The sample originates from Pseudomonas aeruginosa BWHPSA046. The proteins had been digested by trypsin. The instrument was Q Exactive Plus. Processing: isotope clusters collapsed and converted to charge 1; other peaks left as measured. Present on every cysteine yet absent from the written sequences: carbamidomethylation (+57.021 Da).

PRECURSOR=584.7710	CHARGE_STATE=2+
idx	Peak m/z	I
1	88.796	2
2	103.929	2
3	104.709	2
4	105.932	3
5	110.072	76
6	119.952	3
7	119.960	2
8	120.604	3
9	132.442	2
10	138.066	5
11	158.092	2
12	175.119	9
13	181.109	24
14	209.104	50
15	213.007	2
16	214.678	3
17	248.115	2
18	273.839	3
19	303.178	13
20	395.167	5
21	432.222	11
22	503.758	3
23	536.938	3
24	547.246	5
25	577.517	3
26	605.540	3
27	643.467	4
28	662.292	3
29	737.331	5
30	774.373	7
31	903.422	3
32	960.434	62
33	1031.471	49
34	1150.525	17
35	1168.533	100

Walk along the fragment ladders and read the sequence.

Precursor m/z 584.7710 at 2+ works out to 1167.527 Da neutral mass.

In the y series, reading runs from the C-terminus and begins at water plus a proton (19.018):
y1 175.119: +156.101 = R
y2 303.178: +128.059 = Q
y3 432.222: +129.044 = E
y4 547.246: +115.024 = D
y6 774.373: +227.127 = possibly A + R, or L/I + N, or Q + V
y7 903.422: +129.049 = E
y8 960.434: +57.012 = G
y9 1031.471: +71.037 = A
Difference between MH+ and the last y ion: 137.06 = H

From the N-terminus, the b series, with one proton (1.007) as its origin:
b2 209.104: +208.097 = possibly A + H
b ion 395.167: +186.063 = possibly W, or A + D, or E + G
b ion 737.331: +342.164 = possibly R + W
MH+ less water exceeds the last b ion by 413.19, corresponding to an unresolved gap

Partial sequence: HAGE<gap 227.127>DEQR.

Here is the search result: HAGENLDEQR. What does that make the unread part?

The gap of 227.127 is NL, calculated 227.127.
Its calculated mass is 1167.527 Da, and the precursor gives 1167.527.

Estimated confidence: 99%
Fragment ions:
- 1168.533: p
- 110.072: H immonium
- 960.434: y(8)
- 209.104: b(2)
- 1031.471: y(9)
- 181.109: a(2)
- 303.178: y(2)
- 432.222: y(3)
- 175.119: y(1)
- 774.373: y(6)
- 395.167: b(4)
- 547.246: y(4)
- 737.331: b(7)
- 903.422: y(7)
- 248.115: b(3)-H2O
- 158.092: y(1)-NH3